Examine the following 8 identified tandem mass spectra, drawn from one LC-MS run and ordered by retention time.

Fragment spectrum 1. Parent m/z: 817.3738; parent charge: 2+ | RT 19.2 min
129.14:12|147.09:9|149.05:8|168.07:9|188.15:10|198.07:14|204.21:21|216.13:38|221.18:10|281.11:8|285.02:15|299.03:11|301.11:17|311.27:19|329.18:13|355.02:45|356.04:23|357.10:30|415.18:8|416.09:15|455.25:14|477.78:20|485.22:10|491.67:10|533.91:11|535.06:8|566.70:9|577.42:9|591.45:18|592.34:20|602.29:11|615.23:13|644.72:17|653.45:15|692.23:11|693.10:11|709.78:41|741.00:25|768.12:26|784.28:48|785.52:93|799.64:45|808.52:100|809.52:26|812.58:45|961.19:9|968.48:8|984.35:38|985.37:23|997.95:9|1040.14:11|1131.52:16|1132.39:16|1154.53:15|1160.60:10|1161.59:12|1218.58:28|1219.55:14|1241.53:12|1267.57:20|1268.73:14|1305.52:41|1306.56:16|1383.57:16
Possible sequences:
* NTLSSFSSAHM[Oxidation]GGHGK [99%]
Labelled peaks:
129.14:12 [y1-H2O]|147.09:9 [y1]|149.05:8 [unassigned]|168.07:9 [unassigned]|188.15:10 [a2]|198.07:14 [b2-H2O]|204.21:21 [y2]|216.13:38 [b2]|221.18:10 [unassigned]|281.11:8 [unassigned]|285.02:15 [unassigned]|299.03:11 [unassigned]|301.11:17 [unassigned]|311.27:19 [b3-H2O]|329.18:13 [b3]|355.02:45 [unassigned]|356.04:23 [unassigned]|357.10:30 [unassigned]|415.18:8 [unassigned]|416.09:15 [b4]|455.25:14 [y5]|477.78:20 [unassigned]|485.22:10 [b5-H2O]|491.67:10 [unassigned]|533.91:11 [unassigned]|535.06:8 [unassigned]|566.70:9 [unassigned]|577.42:9 [unassigned]|591.45:18 [unassigned]|592.34:20 [unassigned]|602.29:11 [y6]|615.23:13 [unassigned]|644.72:17 [unassigned]|653.45:15 [y13++]|692.23:11 [unassigned]|693.10:11 [unassigned]|709.78:41 [y14++]|741.00:25 [unassigned]|768.12:26 [unassigned]|784.28:48 [unassigned]|785.52:93 [unassigned]|799.64:45 [unassigned]|808.52:100 [prec-H2O++]|809.52:26 [unassigned]|812.58:45 [unassigned]|961.19:9 [unassigned]|968.48:8 [unassigned]|984.35:38 [y10]|985.37:23 [y10 iso1]|997.95:9 [unassigned]|1040.14:11 [unassigned]|1131.52:16 [y11]|1132.39:16 [unassigned]|1154.53:15 [unassigned]|1160.60:10 [unassigned]|1161.59:12 [b11-H2O]|1218.58:28 [y12]|1219.55:14 [unassigned]|1241.53:12 [unassigned]|1267.57:20 [unassigned]|1268.73:14 [unassigned]|1305.52:41 [y13]|1306.56:16 [y13 iso1]|1383.57:16 [unassigned]

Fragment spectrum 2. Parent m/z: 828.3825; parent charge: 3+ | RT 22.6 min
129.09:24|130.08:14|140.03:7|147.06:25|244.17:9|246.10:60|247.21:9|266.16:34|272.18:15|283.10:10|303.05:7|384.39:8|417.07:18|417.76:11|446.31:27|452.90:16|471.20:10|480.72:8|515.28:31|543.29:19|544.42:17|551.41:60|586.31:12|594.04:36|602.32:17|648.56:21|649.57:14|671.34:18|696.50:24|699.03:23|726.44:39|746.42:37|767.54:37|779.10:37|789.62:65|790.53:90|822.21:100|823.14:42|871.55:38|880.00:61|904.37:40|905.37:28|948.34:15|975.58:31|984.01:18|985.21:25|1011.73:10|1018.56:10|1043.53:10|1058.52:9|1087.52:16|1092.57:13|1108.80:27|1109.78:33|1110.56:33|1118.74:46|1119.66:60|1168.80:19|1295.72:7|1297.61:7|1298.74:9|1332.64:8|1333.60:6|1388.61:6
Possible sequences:
* HQEETAHAPGQPLHCSTGSPGDVK [99%]
Labelled peaks:
129.09:24 [y1-H2O]|130.08:14 [unassigned]|140.03:7 [unassigned]|147.06:25 [y1]|244.17:9 [unassigned]|246.10:60 [y2]|247.21:9 [unassigned]|266.16:34 [b2]|272.18:15 [unassigned]|283.10:10 [unassigned]|303.05:7 [unassigned]|384.39:8 [unassigned]|417.07:18 [b7++]|417.76:11 [unassigned]|446.31:27 [unassigned]|452.90:16 [b8++]|471.20:10 [unassigned]|480.72:8 [unassigned]|515.28:31 [y5]|543.29:19 [unassigned]|544.42:17 [unassigned]|551.41:60 [unassigned]|586.31:12 [unassigned]|594.04:36 [b11++]|602.32:17 [y6]|648.56:21 [unassigned]|649.57:14 [unassigned]|671.34:18 [unassigned]|696.50:24 [b6]|699.03:23 [b13++]|726.44:39 [unassigned]|746.42:37 [unassigned]|767.54:37 [b14++]|779.10:37 [unassigned]|789.62:65 [unassigned]|790.53:90 [y16++]|822.21:100 [unassigned]|823.14:42 [unassigned]|871.55:38 [unassigned]|880.00:61 [unassigned]|904.37:40 [b8]|905.37:28 [b8 iso1]|948.34:15 [unassigned]|975.58:31 [unassigned]|984.01:18 [unassigned]|985.21:25 [b19++]|1011.73:10 [unassigned]|1018.56:10 [unassigned]|1043.53:10 [unassigned]|1058.52:9 [b10]|1087.52:16 [y11]|1092.57:13 [unassigned]|1108.80:27 [unassigned]|1109.78:33 [y22++]|1110.56:33 [b22-H2O++]|1118.74:46 [unassigned]|1119.66:60 [b22++]|1168.80:19 [unassigned]|1295.72:7 [unassigned]|1297.61:7 [y13]|1298.74:9 [unassigned]|1332.64:8 [unassigned]|1333.60:6 [unassigned]|1388.61:6 [unassigned]

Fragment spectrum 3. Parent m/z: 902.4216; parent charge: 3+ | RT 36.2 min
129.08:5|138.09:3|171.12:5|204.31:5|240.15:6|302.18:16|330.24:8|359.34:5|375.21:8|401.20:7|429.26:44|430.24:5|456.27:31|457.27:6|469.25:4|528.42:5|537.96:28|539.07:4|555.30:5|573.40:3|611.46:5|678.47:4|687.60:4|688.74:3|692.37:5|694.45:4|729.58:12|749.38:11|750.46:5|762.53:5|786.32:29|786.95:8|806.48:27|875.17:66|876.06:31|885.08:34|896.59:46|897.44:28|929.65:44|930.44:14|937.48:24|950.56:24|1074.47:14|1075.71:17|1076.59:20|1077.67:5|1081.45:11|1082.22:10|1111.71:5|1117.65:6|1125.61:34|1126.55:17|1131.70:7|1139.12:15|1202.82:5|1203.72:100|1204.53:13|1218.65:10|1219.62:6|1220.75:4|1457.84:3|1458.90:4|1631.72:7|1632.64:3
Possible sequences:
* YADSSGRNTLSSFSSAHMGGHVPSPR [90%]
Labelled peaks:
129.08:5 [unassigned]|138.09:3 [unassigned]|171.12:5 [unassigned]|204.31:5 [unassigned]|240.15:6 [unassigned]|302.18:16 [unassigned]|330.24:8 [unassigned]|359.34:5 [y3]|375.21:8 [y7++]|401.20:7 [unassigned]|429.26:44 [unassigned]|430.24:5 [unassigned]|456.27:31 [y4]|457.27:6 [y4 iso1]|469.25:4 [y9++]|528.42:5 [unassigned]|537.96:28 [y10++]|539.07:4 [unassigned]|555.30:5 [y5]|573.40:3 [y11++]|611.46:5 [unassigned]|678.47:4 [unassigned]|687.60:4 [unassigned]|688.74:3 [unassigned]|692.37:5 [y6]|694.45:4 [unassigned]|729.58:12 [unassigned]|749.38:11 [y7]|750.46:5 [y7 iso1]|762.53:5 [unassigned]|786.32:29 [y23+++]|786.95:8 [unassigned]|806.48:27 [y8]|875.17:66 [unassigned]|876.06:31 [unassigned]|885.08:34 [b17++]|896.59:46 [prec-H2O+++]|897.44:28 [unassigned]|929.65:44 [unassigned]|930.44:14 [unassigned]|937.48:24 [y9]|950.56:24 [b18++]|1074.47:14 [y10]|1075.71:17 [b21++]|1076.59:20 [unassigned]|1077.67:5 [unassigned]|1081.45:11 [unassigned]|1082.22:10 [unassigned]|1111.71:5 [unassigned]|1117.65:6 [unassigned]|1125.61:34 [b22++]|1126.55:17 [unassigned]|1131.70:7 [unassigned]|1139.12:15 [unassigned]|1202.82:5 [unassigned]|1203.72:100 [unassigned]|1204.53:13 [unassigned]|1218.65:10 [unassigned]|1219.62:6 [unassigned]|1220.75:4 [unassigned]|1457.84:3 [unassigned]|1458.90:4 [unassigned]|1631.72:7 [b16]|1632.64:3 [b16 iso1]

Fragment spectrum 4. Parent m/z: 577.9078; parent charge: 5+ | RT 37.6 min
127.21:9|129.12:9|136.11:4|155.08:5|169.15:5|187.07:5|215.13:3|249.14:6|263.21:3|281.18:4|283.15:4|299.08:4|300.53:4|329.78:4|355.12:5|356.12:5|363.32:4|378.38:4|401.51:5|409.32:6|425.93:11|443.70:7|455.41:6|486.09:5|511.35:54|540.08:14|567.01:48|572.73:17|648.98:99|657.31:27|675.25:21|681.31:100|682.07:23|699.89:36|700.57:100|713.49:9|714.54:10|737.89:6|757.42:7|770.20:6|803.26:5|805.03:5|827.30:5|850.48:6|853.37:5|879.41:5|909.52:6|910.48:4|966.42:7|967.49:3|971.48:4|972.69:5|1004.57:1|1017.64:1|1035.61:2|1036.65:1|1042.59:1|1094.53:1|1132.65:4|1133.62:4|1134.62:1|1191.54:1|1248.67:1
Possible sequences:
* AGGGSGSSGGLGPPGRPYGAIPGQHVTLPRK [90%]
Labelled peaks:
127.21:9 [unassigned]|129.12:9 [b2]|136.11:4 [imm. Y]|155.08:5 [unassigned]|169.15:5 [unassigned]|187.07:5 [unassigned]|215.13:3 [unassigned]|249.14:6 [unassigned]|263.21:3 [unassigned]|281.18:4 [unassigned]|283.15:4 [unassigned]|299.08:4 [unassigned]|300.53:4 [unassigned]|329.78:4 [unassigned]|355.12:5 [unassigned]|356.12:5 [unassigned]|363.32:4 [unassigned]|378.38:4 [unassigned]|401.51:5 [unassigned]|409.32:6 [unassigned]|425.93:11 [y7++]|443.70:7 [unassigned]|455.41:6 [unassigned]|486.09:5 [unassigned]|511.35:54 [unassigned]|540.08:14 [unassigned]|567.01:48 [y10++]|572.73:17 [unassigned]|648.98:99 [y18+++]|657.31:27 [b10-H2O]|675.25:21 [b10 or b17++]|681.31:100 [y19+++]|682.07:23 [unassigned]|699.89:36 [unassigned]|700.57:100 [unassigned]|713.49:9 [y6]|714.54:10 [unassigned]|737.89:6 [unassigned]|757.42:7 [unassigned]|770.20:6 [unassigned]|803.26:5 [unassigned]|805.03:5 [unassigned]|827.30:5 [b12-H2O]|850.48:6 [y7]|853.37:5 [unassigned]|879.41:5 [unassigned]|909.52:6 [unassigned]|910.48:4 [unassigned]|966.42:7 [unassigned]|967.49:3 [unassigned]|971.48:4 [unassigned]|972.69:5 [y18++]|1004.57:1 [unassigned]|1017.64:1 [unassigned]|1035.61:2 [y9]|1036.65:1 [y9 iso1]|1042.59:1 [unassigned]|1094.53:1 [unassigned]|1132.65:4 [y10]|1133.62:4 [unassigned]|1134.62:1 [unassigned]|1191.54:1 [unassigned]|1248.67:1 [unassigned]

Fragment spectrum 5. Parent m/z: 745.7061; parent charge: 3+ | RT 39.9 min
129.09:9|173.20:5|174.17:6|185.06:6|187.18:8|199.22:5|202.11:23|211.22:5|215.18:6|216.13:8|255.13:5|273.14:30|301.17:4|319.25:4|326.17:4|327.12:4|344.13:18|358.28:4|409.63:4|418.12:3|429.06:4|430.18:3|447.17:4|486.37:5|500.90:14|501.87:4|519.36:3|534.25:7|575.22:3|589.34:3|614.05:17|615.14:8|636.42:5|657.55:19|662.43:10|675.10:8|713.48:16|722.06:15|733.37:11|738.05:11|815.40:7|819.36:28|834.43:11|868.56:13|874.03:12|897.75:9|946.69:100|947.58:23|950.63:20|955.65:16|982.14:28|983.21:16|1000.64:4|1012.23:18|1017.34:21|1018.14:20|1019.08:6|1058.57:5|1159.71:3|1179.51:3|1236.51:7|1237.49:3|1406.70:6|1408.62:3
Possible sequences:
* NSAAPIFKGIGSEETAQSQGSR [99%]
Labelled peaks:
129.09:9 [unassigned]|173.20:5 [unassigned]|174.17:6 [a2]|185.06:6 [b2-NH3]|187.18:8 [unassigned]|199.22:5 [unassigned]|202.11:23 [b2]|211.22:5 [unassigned]|215.18:6 [unassigned]|216.13:8 [unassigned]|255.13:5 [b3-H2O]|273.14:30 [b3]|301.17:4 [y3-H2O]|319.25:4 [y3]|326.17:4 [b4-H2O]|327.12:4 [unassigned]|344.13:18 [b4]|358.28:4 [unassigned]|409.63:4 [unassigned]|418.12:3 [unassigned]|429.06:4 [unassigned]|430.18:3 [unassigned]|447.17:4 [y4]|486.37:5 [unassigned]|500.90:14 [unassigned]|501.87:4 [unassigned]|519.36:3 [unassigned]|534.25:7 [y5]|575.22:3 [unassigned]|589.34:3 [unassigned]|614.05:17 [unassigned]|615.14:8 [unassigned]|636.42:5 [unassigned]|657.55:19 [unassigned]|662.43:10 [y6]|675.10:8 [y13++]|713.48:16 [unassigned]|722.06:15 [unassigned]|733.37:11 [y7]|738.05:11 [unassigned]|815.40:7 [unassigned]|819.36:28 [unassigned]|834.43:11 [y8]|868.56:13 [b9-H2O]|874.03:12 [unassigned]|897.75:9 [y17++]|946.69:100 [y18++]|947.58:23 [unassigned]|950.63:20 [unassigned]|955.65:16 [unassigned]|982.14:28 [y19++]|983.21:16 [unassigned]|1000.64:4 [unassigned]|1012.23:18 [unassigned]|1017.34:21 [y20++]|1018.14:20 [unassigned]|1019.08:6 [unassigned]|1058.57:5 [unassigned]|1159.71:3 [unassigned]|1179.51:3 [y11]|1236.51:7 [y12]|1237.49:3 [y12 iso1]|1406.70:6 [y14]|1408.62:3 [unassigned]

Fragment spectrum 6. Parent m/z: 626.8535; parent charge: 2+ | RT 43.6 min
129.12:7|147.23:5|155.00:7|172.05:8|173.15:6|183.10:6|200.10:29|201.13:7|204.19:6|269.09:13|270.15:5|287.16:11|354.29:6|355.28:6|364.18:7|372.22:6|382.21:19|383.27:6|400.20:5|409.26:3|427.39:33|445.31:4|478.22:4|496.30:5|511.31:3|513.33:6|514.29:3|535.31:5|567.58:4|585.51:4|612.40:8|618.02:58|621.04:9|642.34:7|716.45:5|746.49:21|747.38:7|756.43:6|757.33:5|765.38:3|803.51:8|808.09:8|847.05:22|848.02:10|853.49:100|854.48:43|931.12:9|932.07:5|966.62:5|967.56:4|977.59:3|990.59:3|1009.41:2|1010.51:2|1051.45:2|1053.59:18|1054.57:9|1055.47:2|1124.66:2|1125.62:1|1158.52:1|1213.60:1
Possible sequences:
* QASLPGSPQVLR [99%]
Labelled peaks:
129.12:7 [unassigned]|147.23:5 [unassigned]|155.00:7 [unassigned]|172.05:8 [a2]|173.15:6 [unassigned]|183.10:6 [b2-NH3]|200.10:29 [b2]|201.13:7 [unassigned]|204.19:6 [unassigned]|269.09:13 [b3-H2O]|270.15:5 [unassigned]|287.16:11 [b3]|354.29:6 [unassigned]|355.28:6 [unassigned]|364.18:7 [unassigned]|372.22:6 [a4]|382.21:19 [b4-H2O]|383.27:6 [unassigned]|400.20:5 [b4]|409.26:3 [unassigned]|427.39:33 [y8++]|445.31:4 [unassigned]|478.22:4 [unassigned]|496.30:5 [unassigned]|511.31:3 [unassigned]|513.33:6 [unassigned]|514.29:3 [unassigned]|535.31:5 [unassigned]|567.58:4 [unassigned]|585.51:4 [unassigned]|612.40:8 [y5]|618.02:58 [prec-H2O++]|621.04:9 [unassigned]|642.34:7 [unassigned]|716.45:5 [unassigned]|746.49:21 [unassigned]|747.38:7 [unassigned]|756.43:6 [y7]|757.33:5 [unassigned]|765.38:3 [unassigned]|803.51:8 [unassigned]|808.09:8 [unassigned]|847.05:22 [unassigned]|848.02:10 [unassigned]|853.49:100 [y8]|854.48:43 [y8 iso1]|931.12:9 [unassigned]|932.07:5 [unassigned]|966.62:5 [y9]|967.56:4 [y9 iso1]|977.59:3 [unassigned]|990.59:3 [unassigned]|1009.41:2 [unassigned]|1010.51:2 [unassigned]|1051.45:2 [unassigned]|1053.59:18 [y10]|1054.57:9 [y10 iso1]|1055.47:2 [unassigned]|1124.66:2 [y11]|1125.62:1 [y11 iso1]|1158.52:1 [unassigned]|1213.60:1 [unassigned]

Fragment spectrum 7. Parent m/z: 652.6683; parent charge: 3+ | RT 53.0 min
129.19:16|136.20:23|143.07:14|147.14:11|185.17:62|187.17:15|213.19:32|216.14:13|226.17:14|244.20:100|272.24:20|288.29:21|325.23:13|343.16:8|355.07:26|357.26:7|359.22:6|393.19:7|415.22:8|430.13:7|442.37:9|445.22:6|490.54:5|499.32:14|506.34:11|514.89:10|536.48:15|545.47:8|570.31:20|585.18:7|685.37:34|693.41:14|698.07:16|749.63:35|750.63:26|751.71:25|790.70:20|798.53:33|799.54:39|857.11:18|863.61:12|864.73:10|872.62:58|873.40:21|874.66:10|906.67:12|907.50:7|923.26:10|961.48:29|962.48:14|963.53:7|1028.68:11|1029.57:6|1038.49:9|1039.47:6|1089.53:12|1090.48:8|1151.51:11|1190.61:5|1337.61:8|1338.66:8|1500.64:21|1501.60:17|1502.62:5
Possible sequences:
* LVYSVLDGEHHFTVDPK [99%]
Labelled peaks:
129.19:16 [y1-H2O]|136.20:23 [imm. Y]|143.07:14 [unassigned]|147.14:11 [y1]|185.17:62 [a2]|187.17:15 [unassigned]|213.19:32 [b2]|216.14:13 [unassigned]|226.17:14 [y2-H2O]|244.20:100 [y2]|272.24:20 [unassigned]|288.29:21 [unassigned]|325.23:13 [unassigned]|343.16:8 [unassigned]|355.07:26 [unassigned]|357.26:7 [unassigned]|359.22:6 [y3]|393.19:7 [unassigned]|415.22:8 [b8-H2O++]|430.13:7 [unassigned]|442.37:9 [unassigned]|445.22:6 [b4-H2O]|490.54:5 [unassigned]|499.32:14 [unassigned]|506.34:11 [unassigned]|514.89:10 [unassigned]|536.48:15 [unassigned]|545.47:8 [unassigned]|570.31:20 [unassigned]|585.18:7 [unassigned]|685.37:34 [unassigned]|693.41:14 [unassigned]|698.07:16 [y12++]|749.63:35 [b13++]|750.63:26 [unassigned]|751.71:25 [unassigned]|790.70:20 [unassigned]|798.53:33 [unassigned]|799.54:39 [b14++]|857.11:18 [b15++]|863.61:12 [y15-H2O++]|864.73:10 [unassigned]|872.62:58 [y15++]|873.40:21 [unassigned]|874.66:10 [unassigned]|906.67:12 [unassigned]|907.50:7 [unassigned]|923.26:10 [unassigned]|961.48:29 [unassigned]|962.48:14 [unassigned]|963.53:7 [unassigned]|1028.68:11 [unassigned]|1029.57:6 [unassigned]|1038.49:9 [unassigned]|1039.47:6 [unassigned]|1089.53:12 [unassigned]|1090.48:8 [unassigned]|1151.51:11 [unassigned]|1190.61:5 [unassigned]|1337.61:8 [unassigned]|1338.66:8 [unassigned]|1500.64:21 [unassigned]|1501.60:17 [unassigned]|1502.62:5 [unassigned]

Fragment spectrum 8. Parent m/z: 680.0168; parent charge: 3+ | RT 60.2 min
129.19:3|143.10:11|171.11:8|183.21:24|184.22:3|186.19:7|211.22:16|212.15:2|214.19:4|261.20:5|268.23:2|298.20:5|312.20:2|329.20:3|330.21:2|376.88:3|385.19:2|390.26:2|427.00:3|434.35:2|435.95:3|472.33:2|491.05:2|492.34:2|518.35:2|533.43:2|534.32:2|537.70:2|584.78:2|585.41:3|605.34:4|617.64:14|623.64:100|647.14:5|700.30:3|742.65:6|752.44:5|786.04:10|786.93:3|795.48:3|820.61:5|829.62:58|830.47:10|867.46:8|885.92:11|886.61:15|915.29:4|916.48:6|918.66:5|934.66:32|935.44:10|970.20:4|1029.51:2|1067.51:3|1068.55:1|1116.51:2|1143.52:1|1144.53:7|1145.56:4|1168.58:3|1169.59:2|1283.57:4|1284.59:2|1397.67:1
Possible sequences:
* VAPLSSSLDTSLDFSKENK [99%]
Labelled peaks:
129.19:3 [y1-H2O]|143.10:11 [a2]|171.11:8 [b2]|183.21:24 [unassigned]|184.22:3 [unassigned]|186.19:7 [unassigned]|211.22:16 [unassigned]|212.15:2 [unassigned]|214.19:4 [unassigned]|261.20:5 [y2]|268.23:2 [b3]|298.20:5 [unassigned]|312.20:2 [unassigned]|329.20:3 [unassigned]|330.21:2 [unassigned]|376.88:3 [y6++]|385.19:2 [unassigned]|390.26:2 [y3]|427.00:3 [b9-H2O++]|434.35:2 [y7++]|435.95:3 [b9++]|472.33:2 [unassigned]|491.05:2 [unassigned]|492.34:2 [unassigned]|518.35:2 [y4]|533.43:2 [unassigned]|534.32:2 [unassigned]|537.70:2 [unassigned]|584.78:2 [unassigned]|585.41:3 [unassigned]|605.34:4 [y5]|617.64:14 [y17-H2O+++]|623.64:100 [y17+++]|647.14:5 [y18+++]|700.30:3 [unassigned]|742.65:6 [y13++]|752.44:5 [y6]|786.04:10 [y14++]|786.93:3 [unassigned]|795.48:3 [unassigned]|820.61:5 [y15-H2O++]|829.62:58 [y15++]|830.47:10 [unassigned]|867.46:8 [y7]|885.92:11 [y16++]|886.61:15 [unassigned]|915.29:4 [unassigned]|916.48:6 [unassigned]|918.66:5 [unassigned]|934.66:32 [y17++]|935.44:10 [unassigned]|970.20:4 [y18++]|1029.51:2 [unassigned]|1067.51:3 [y9]|1068.55:1 [y9 iso1]|1116.51:2 [unassigned]|1143.52:1 [unassigned]|1144.53:7 [unassigned]|1145.56:4 [unassigned]|1168.58:3 [y10]|1169.59:2 [y10 iso1]|1283.57:4 [y11]|1284.59:2 [y11 iso1]|1397.67:1 [unassigned]

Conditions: Sample source (organism): Mus musculus. The sample: strain: Swiss; material: brain synaptic membrane fraction; time: postnatal day 15. The proteins were cleaved with trypsin. Spectra were acquired by HCD fragmentation; the instrument was Orbitrap Fusion. MS2 resolution: low (0.5 m/z tolerance).